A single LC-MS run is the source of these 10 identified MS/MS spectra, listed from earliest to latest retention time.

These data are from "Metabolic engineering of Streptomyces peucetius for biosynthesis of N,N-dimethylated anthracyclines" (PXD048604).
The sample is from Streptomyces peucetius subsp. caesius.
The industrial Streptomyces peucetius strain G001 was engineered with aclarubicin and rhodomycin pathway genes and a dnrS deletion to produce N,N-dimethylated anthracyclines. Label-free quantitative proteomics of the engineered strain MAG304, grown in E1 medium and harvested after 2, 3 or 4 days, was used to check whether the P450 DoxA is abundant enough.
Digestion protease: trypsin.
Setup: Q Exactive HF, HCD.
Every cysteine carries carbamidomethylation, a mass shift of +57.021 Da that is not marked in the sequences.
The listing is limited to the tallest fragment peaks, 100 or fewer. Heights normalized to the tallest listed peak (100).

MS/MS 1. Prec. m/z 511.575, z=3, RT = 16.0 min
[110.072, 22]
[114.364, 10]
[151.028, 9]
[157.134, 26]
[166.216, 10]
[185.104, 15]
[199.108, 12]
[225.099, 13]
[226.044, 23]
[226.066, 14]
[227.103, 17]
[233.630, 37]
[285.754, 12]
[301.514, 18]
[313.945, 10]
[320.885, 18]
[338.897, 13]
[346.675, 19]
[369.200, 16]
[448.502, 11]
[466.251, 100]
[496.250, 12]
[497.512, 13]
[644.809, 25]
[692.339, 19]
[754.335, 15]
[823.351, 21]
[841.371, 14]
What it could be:
1. AISHSEESPEPHGR - 0.90
Marked peaks: 369.20 [y(3)]; 185.10 [y(3)^2]; 466.25 [y(4)]; 233.63 [y(4)^2]; 692.34 [y(6)]; 346.68 [y(6)^2]; 496.25 [b(5)]; 754.34 [b(7)]; 841.37 [b(8)]; 823.35 [b(8)-18]; 157.13 [a(2)]; 199.11 [int(PE-28)]; 225.10 [int(SH)]; 227.10 [int(PE)]; 110.07 [H immonium]

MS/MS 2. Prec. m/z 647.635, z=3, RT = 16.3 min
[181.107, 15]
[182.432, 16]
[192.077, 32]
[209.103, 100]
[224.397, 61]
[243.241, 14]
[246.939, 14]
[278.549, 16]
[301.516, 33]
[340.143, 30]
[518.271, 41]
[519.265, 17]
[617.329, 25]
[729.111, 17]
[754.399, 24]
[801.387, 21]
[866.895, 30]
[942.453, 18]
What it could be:
1. AHMEEDTGKSTHVGGATGR - 0.90
Marked peaks: 518.27 [y(6)]; 617.33 [y(7)]; 754.40 [y(8)]; 801.39 [y(16)^2]; 866.90 [y(17)^2]; 209.10 [b(2)]; 340.14 [b(3)]; 181.11 [a(2)]

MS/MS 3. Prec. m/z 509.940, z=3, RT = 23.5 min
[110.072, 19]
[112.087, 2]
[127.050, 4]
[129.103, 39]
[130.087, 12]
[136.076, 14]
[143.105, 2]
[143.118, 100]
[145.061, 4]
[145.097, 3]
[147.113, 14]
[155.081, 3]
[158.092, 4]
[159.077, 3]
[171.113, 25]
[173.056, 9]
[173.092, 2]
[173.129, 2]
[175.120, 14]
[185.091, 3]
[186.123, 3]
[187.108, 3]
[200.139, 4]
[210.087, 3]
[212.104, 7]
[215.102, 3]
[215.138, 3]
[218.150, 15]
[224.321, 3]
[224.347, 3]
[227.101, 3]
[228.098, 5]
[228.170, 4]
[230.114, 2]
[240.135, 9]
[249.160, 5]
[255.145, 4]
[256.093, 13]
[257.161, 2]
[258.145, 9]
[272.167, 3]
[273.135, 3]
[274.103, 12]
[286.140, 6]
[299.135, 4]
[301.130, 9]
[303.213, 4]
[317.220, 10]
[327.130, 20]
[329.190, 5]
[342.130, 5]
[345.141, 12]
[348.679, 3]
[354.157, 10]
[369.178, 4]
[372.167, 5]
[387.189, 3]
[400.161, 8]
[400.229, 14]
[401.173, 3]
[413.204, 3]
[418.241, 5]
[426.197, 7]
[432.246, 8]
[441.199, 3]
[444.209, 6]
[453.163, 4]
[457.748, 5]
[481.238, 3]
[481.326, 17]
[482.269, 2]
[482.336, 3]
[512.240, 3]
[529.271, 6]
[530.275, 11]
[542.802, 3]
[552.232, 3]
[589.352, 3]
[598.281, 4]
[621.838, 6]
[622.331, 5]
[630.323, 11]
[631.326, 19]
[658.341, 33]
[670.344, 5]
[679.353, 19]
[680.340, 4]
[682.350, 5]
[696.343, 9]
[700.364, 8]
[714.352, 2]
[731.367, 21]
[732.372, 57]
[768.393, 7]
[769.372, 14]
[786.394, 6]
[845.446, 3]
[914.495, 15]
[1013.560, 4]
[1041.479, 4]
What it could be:
1. AVDGTAVKQPEDVAK - 0.99
Marked peaks: 147.11 [y(1)]; 218.15 [y(2)]; 317.22 [y(3)]; 432.25 [y(4)]; 658.34 [y(6)]; 786.39 [y(7)]; 914.50 [y(8)]; 457.75 [y(8)^2]; 1013.56 [y(9)]; 542.80 [y(10)^2]; 621.84 [y(12)^2]; 679.35 [y(13)^2]; 171.11 [b(2)]; 286.14 [b(3)]; 444.21 [b(5)]; 129.10 [y(1)-18]; 130.09 [y(1)-17]; 200.14 [y(2)-18]; 768.39 [y(7)-18]; 769.37 [y(7)-17]; 670.34 [y(13)-18^2]; 426.20 [b(5)-18]; 682.35 [b(14)-18^2]; 143.12 [a(2)]; 258.15 [a(3)]; 212.10 [int(GTA-18)]; 230.11 [int(GTA)]; 256.09 [int(DGT-18)]; 274.10 [int(DGT)]; 342.13 [int(PED)]; 345.14 [int(DGTA)]; 441.20 [int(PEDV)]

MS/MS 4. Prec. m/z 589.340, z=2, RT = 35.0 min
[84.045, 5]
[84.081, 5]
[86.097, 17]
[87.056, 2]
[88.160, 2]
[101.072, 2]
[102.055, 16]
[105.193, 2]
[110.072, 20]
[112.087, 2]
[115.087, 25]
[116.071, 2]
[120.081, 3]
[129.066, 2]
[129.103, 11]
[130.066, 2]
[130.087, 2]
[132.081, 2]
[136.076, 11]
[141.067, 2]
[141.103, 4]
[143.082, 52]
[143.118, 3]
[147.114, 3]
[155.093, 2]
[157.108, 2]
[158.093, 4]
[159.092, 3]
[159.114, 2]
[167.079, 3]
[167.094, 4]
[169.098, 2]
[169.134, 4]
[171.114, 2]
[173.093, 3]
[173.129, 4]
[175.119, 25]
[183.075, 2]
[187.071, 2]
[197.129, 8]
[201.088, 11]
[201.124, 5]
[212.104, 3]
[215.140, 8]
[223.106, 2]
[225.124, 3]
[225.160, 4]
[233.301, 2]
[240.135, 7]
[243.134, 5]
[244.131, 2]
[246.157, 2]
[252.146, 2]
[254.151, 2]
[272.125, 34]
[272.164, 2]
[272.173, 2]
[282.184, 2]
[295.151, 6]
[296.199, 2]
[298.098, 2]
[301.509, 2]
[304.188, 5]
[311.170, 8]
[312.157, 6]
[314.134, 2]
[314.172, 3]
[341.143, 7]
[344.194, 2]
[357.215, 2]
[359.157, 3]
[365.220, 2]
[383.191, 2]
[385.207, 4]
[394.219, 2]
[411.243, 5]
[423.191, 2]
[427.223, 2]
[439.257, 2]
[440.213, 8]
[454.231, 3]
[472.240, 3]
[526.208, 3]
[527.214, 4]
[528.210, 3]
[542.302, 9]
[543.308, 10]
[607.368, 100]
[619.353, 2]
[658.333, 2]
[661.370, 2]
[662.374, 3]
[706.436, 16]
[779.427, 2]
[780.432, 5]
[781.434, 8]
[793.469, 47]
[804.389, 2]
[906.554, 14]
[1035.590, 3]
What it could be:
1. AAELSVPVVHR - 0.99
Marked peaks: 175.12 [y(1)]; 411.24 [y(3)]; 607.37 [y(5)]; 304.19 [y(5)^2]; 706.44 [y(6)]; 793.47 [y(7)]; 906.55 [y(8)]; 1035.59 [y(9)]; 143.08 [b(2)]; 272.13 [b(3)]; 385.21 [b(4)]; 472.24 [b(5)]; 157.11 [y(1)-18]; 158.09 [y(1)-17]; 295.15 [y(2)-17]; 394.22 [y(3)-17]; 454.23 [b(5)-18]; 115.09 [a(2)]; 244.13 [a(3)]; 357.22 [a(4)]; 169.13 [int(VP-28)]; 173.09 [int(AE-28)]; 173.13 [int(LS-28)]; 183.08 [int(AE-18)]; 197.13 [int(VP)]; 201.09 [int(AE)]; 201.12 [int(LS)]; 215.14 [int(EL-28)]; 225.12 [int(EL-18)]; 243.13 [int(EL)]; 296.20 [int(VPV)]; 314.17 [int(AEL)]; 84.05 [E-18 immonium]; 86.10 [L/I immonium]; 102.06 [E immonium]; 110.07 [H immonium]; 112.09 [R-17 immonium]

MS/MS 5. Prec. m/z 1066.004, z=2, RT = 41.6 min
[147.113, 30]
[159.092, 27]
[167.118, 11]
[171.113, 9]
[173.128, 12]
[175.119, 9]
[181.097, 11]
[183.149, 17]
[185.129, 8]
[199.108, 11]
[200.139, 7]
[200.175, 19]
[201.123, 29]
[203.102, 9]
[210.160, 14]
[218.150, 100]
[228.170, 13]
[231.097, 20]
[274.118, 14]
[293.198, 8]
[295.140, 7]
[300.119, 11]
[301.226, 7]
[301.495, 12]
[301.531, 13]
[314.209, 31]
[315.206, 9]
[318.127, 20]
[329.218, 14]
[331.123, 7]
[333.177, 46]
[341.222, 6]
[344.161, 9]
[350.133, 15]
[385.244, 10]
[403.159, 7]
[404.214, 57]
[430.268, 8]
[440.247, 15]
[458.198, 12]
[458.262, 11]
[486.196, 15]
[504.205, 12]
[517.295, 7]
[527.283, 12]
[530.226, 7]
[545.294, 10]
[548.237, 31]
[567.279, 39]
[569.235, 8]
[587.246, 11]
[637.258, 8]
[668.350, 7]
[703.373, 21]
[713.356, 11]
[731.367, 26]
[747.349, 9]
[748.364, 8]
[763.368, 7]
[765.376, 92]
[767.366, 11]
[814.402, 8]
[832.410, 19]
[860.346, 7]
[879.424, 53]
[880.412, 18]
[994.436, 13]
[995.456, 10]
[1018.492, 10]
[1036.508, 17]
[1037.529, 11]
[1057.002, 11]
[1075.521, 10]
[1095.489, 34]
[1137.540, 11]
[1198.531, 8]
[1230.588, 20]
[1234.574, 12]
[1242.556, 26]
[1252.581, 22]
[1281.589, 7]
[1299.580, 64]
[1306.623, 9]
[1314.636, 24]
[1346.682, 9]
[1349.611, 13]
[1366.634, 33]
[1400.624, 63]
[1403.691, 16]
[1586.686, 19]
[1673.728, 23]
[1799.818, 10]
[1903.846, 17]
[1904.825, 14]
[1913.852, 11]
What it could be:
1. KVTESWTGFTDNPTYADAK - 0.99
Marked peaks: 147.11 [y(1)]; 218.15 [y(2)]; 333.18 [y(3)]; 404.21 [y(4)]; 567.28 [y(5)]; 765.38 [y(7)]; 879.42 [y(8)]; 994.44 [y(9)]; 1095.49 [y(10)]; 1242.56 [y(11)]; 1299.58 [y(12)]; 1400.62 [y(13)]; 1586.69 [y(14)]; 1673.73 [y(15)]; 1903.85 [y(17)]; 228.17 [b(2)]; 329.22 [b(3)]; 458.26 [b(4)]; 545.29 [b(5)]; 731.37 [b(6)]; 832.41 [b(7)]; 1036.51 [b(9)]; 1137.54 [b(10)]; 1252.58 [b(11)]; 1366.63 [b(12)]; 1913.85 [b(17)]; 200.14 [y(2)-18]; 201.12 [y(2)-17]; 748.36 [y(7)-17]; 1281.59 [y(12)-18]; 210.16 [b(2)-18]; 440.25 [b(4)-18]; 527.28 [b(5)-18]; 713.36 [b(6)-18]; 814.40 [b(7)-18]; 1018.49 [b(9)-18]; 1234.57 [b(11)-18]; 1349.61 [b(12)-17]; 200.18 [a(2)]; 301.23 [a(3)]; 430.27 [a(4)]; 517.30 [a(5)]; 703.37 [a(6)]; 1057.00 [precursor-18^2]; 171.11 [int(PT-28)]; 181.10 [int(PT-18)]; 199.11 [int(PT)]; 203.10 [int(TE-28)]; 231.10 [int(TE)]; 274.12 [int(SW)]; 300.12 [int(TES-18)]; 318.13 [int(TES)]; 331.12 [int(TDN)]; 350.13 [int(YAD)]; 403.16 [int(ESW)]; 504.21 [int(TESW)]; 548.24 [int(PTYAD)]; 159.09 [W immonium]

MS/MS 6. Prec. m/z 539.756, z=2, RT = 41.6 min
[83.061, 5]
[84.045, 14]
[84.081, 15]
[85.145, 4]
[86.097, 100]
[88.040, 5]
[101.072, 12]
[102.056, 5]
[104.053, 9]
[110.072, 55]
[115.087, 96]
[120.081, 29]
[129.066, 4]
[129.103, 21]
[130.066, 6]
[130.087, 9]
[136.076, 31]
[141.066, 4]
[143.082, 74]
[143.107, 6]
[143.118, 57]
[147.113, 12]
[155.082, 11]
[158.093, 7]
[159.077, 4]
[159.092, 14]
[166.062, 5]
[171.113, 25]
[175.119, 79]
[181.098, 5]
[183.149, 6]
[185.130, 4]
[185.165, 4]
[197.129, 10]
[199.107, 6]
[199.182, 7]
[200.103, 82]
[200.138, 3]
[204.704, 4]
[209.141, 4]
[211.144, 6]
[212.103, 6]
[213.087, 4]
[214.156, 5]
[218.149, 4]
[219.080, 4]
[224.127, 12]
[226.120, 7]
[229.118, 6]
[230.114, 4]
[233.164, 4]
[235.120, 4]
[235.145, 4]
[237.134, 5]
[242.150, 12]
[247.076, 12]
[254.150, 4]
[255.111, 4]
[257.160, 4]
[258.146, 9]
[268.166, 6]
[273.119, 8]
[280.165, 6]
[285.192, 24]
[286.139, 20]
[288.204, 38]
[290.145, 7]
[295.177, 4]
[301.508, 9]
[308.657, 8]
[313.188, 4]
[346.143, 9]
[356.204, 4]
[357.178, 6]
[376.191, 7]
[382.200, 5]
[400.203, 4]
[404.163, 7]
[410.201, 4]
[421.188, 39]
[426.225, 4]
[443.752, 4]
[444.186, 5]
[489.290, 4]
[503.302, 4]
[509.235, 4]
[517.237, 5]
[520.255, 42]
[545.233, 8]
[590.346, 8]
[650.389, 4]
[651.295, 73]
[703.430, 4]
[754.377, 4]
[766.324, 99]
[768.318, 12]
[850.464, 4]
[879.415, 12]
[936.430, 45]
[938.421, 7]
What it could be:
1. AAGLDMVMDR - 0.99
Marked peaks: 175.12 [y(1)]; 290.15 [y(2)]; 421.19 [y(3)]; 520.26 [y(4)]; 651.30 [y(5)]; 766.32 [y(6)]; 879.42 [y(7)]; 936.43 [y(8)]; 143.08 [b(2)]; 200.10 [b(3)]; 313.19 [b(4)]; 158.09 [y(1)-17]; 273.12 [y(2)-17]; 404.16 [y(3)-17]; 295.18 [b(4)-18]; 410.20 [b(5)-18]; 115.09 [a(2)]; 285.19 [a(4)]; 101.07 [int(AG-28)]; 129.07 [int(AG)]; 143.12 [int(GL-28)]; 171.11 [int(GL)]; 219.08 [int(DM-28)]; 229.12 [int(LD)]; 242.15 [int(AGL)]; 247.08 [int(DM)]; 286.14 [int(GLD)]; 346.14 [int(DMV)]; 357.18 [int(AGLD)]; 86.10 [L/I immonium]; 88.04 [D immonium]; 104.05 [M immonium]

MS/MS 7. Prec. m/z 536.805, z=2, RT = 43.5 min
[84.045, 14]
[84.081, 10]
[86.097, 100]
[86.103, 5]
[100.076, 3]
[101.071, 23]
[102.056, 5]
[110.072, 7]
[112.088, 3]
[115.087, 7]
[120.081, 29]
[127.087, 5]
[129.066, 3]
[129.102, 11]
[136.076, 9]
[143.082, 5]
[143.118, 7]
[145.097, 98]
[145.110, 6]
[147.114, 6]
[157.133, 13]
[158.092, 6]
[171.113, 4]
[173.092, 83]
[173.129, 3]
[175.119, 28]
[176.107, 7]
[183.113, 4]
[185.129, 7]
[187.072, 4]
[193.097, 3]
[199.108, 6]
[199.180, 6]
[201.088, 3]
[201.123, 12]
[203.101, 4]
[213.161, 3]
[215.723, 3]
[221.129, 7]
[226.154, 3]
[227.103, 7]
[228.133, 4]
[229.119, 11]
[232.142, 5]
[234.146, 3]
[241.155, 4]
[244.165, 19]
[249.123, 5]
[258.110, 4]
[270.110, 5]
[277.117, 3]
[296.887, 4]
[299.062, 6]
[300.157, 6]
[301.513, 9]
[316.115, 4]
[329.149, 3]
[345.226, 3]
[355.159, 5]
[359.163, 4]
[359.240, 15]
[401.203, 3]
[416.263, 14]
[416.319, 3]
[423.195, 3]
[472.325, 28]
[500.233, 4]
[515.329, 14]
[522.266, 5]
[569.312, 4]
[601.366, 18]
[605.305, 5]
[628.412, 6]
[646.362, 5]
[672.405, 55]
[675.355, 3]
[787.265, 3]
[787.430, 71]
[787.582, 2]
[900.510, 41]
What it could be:
1. TALDAELAIR - 0.99
Marked peaks: 175.12 [y(1)]; 359.24 [y(3)]; 472.33 [y(4)]; 601.37 [y(5)]; 672.41 [y(6)]; 787.43 [y(7)]; 900.51 [y(8)]; 173.09 [b(2)]; 401.20 [b(4)]; 158.09 [y(1)-17]; 145.10 [a(2)]; 157.13 [int(AL-28)]; 185.13 [int(AL)]; 187.07 [int(DA)]; 201.09 [int(AE)]; 201.12 [int(LD-28)]; 229.12 [int(LD)]; 300.16 [int(ALD)]; 316.12 [int(DAE)]; 84.05 [E-18 immonium]; 86.10 [L/I immonium]; 102.06 [E immonium]; 112.09 [R-17 immonium]
Further peaks fit a co-eluting peptide: VGHEVTPEQLVAIGR, 3+, precursor 535.63. Ions: 232.14 [y(2)]; 345.23 [y(3)]; 416.26 [y(4)]; 515.33 [y(5)]; 522.27 [b(5)]; 628.41 [y(6)]

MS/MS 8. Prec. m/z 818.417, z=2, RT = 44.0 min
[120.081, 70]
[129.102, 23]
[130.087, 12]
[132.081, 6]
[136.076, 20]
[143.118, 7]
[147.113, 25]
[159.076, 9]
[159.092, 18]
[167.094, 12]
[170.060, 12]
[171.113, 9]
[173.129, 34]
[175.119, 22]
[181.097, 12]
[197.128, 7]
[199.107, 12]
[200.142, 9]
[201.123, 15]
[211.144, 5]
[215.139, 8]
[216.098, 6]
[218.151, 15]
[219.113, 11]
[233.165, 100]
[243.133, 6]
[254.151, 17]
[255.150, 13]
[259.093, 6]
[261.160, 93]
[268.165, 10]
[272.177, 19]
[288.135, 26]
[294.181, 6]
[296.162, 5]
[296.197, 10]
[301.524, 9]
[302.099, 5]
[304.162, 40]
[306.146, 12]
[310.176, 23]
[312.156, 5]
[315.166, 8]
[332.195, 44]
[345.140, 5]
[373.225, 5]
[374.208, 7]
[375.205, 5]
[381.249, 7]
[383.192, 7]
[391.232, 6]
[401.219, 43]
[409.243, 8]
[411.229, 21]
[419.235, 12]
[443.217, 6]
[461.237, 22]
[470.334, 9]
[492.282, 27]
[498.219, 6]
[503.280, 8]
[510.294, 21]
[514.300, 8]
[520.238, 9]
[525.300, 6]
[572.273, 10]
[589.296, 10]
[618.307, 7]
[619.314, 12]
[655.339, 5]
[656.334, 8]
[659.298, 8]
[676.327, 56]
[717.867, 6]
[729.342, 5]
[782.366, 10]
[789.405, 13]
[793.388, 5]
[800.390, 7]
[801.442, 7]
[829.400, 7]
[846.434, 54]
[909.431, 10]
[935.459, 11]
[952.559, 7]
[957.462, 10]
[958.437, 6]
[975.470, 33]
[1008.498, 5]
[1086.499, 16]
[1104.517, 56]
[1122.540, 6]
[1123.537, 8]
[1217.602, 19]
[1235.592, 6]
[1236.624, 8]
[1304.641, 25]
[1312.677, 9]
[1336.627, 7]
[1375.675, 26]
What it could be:
1. IFASIEEGISQENAK - 0.99
Marked peaks: 147.11 [y(1)]; 218.15 [y(2)]; 461.24 [y(4)]; 589.30 [y(5)]; 676.33 [y(6)]; 789.41 [y(7)]; 846.43 [y(8)]; 975.47 [y(9)]; 1104.52 [y(10)]; 1217.60 [y(11)]; 1375.68 [y(13)]; 261.16 [b(2)]; 332.20 [b(3)]; 419.24 [b(4)]; 1304.64 [b(12)]; 129.10 [y(1)-18]; 130.09 [y(1)-17]; 200.14 [y(2)-18]; 201.12 [y(2)-17]; 315.17 [y(3)-17]; 572.27 [y(5)-17]; 659.30 [y(6)-17]; 957.46 [y(9)-18]; 1086.50 [y(10)-18]; 401.22 [b(4)-18]; 514.30 [b(5)-18]; 233.17 [a(2)]; 391.23 [a(4)]; 143.12 [int(GI-28)]; 159.08 [int(AS)]; 171.11 [int(GI)]; 215.14 [int(IE-28)]; 216.10 [int(SQ)]; 219.11 [int(FA)]; 243.13 [int(IE)]; 259.09 [int(EE)]; 288.14 [int(FAS-18)]; 306.15 [int(FAS)]; 345.14 [int(SQE)]; 120.08 [F immonium]

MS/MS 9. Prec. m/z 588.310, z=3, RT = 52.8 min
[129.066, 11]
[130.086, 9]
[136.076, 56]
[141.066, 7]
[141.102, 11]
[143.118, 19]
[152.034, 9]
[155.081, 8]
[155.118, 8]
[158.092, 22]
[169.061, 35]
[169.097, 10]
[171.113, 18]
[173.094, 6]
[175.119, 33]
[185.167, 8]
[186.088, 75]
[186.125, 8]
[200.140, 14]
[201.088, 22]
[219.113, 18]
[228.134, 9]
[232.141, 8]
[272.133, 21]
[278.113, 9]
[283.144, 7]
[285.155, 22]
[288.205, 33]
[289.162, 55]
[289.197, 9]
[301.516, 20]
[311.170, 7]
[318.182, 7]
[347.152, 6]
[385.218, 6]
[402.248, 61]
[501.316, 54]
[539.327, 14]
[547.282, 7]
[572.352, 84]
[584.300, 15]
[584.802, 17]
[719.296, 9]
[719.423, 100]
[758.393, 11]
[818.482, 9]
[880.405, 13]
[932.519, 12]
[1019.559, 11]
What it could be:
1. GQVAEASTSNVFAVIGGR - 0.99
Marked peaks: 175.12 [y(1)]; 232.14 [y(2)]; 289.16 [y(3)]; 402.25 [y(4)]; 501.32 [y(5)]; 572.35 [y(6)]; 719.42 [y(7)]; 818.48 [y(8)]; 932.52 [y(9)]; 1019.56 [y(10)]; 186.09 [b(2)]; 285.16 [b(3)]; 272.13 [y(3)-17]; 385.22 [y(4)-17]; 169.06 [b(2)-17]; 158.09 [a(2)]; 143.12 [int(VA-28)]; 171.11 [int(VA)]; 173.09 [int(AE-28)]; 200.14 [int(QV-28)]; 201.09 [int(AE)]; 219.11 [int(FA)]; 228.13 [int(QV)]; 318.18 [int(VFA)]

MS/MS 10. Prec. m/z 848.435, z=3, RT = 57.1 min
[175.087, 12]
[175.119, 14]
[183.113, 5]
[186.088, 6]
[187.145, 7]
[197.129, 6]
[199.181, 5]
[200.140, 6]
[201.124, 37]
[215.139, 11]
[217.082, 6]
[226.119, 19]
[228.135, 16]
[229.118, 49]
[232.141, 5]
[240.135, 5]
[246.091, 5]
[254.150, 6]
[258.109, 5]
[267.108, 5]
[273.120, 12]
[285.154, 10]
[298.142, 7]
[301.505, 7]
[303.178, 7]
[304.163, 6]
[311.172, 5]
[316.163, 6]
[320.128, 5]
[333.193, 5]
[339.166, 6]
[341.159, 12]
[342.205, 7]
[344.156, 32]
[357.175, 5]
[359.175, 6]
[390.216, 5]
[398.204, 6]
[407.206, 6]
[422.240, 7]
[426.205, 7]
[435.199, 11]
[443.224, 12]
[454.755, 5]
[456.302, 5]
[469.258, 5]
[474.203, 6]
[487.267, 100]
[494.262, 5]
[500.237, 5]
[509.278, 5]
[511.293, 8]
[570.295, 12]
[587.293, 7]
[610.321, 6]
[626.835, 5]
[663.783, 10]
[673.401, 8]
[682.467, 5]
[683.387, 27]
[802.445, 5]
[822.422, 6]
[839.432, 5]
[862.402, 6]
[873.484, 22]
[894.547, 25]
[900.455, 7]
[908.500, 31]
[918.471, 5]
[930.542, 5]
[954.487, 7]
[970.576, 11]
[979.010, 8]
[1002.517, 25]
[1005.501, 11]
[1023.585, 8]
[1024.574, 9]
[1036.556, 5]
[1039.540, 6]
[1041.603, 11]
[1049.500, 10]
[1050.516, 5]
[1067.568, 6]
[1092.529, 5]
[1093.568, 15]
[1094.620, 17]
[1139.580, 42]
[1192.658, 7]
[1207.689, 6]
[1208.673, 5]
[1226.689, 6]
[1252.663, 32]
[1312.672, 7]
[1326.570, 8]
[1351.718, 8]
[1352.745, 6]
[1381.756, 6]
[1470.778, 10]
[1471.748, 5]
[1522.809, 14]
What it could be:
1. VEINMPAEHPLSSVMPQPVPGWK - 0.99
Marked peaks: 333.19 [y(2)]; 390.22 [y(3)]; 487.27 [y(4)]; 683.39 [y(6)]; 908.50 [y(8)]; 454.76 [y(8)^2]; 1039.54 [y(9)]; 1312.67 [y(12)]; 1522.81 [y(14)]; 979.01 [y(18)^2]; 229.12 [b(2)]; 342.21 [b(3)]; 587.29 [b(5)]; 316.16 [y(2)-17]; 469.26 [y(4)-18]; 285.15 [y(5)-17^2]; 1092.53 [y(20)-18^2]; 201.12 [a(2)]; 254.15 [int(VPG)]; 298.14 [int(PAE)]; 339.17 [int(EIN-18)]; 341.16 [int(PGW)]; 357.18 [int(EIN)]; 359.18 [int(INM)]; 422.24 [int(PQPV)]; 435.20 [int(PAEH)]
Further peaks fit a co-eluting peptide: AGEACLAEPDILPALR, 2+, precursor 848.44. Ions: 175.12 [y(1)]; 258.11 [b(3)]; 894.55 [y(8)]; 1023.59 [y(9)]; 1094.62 [y(10)]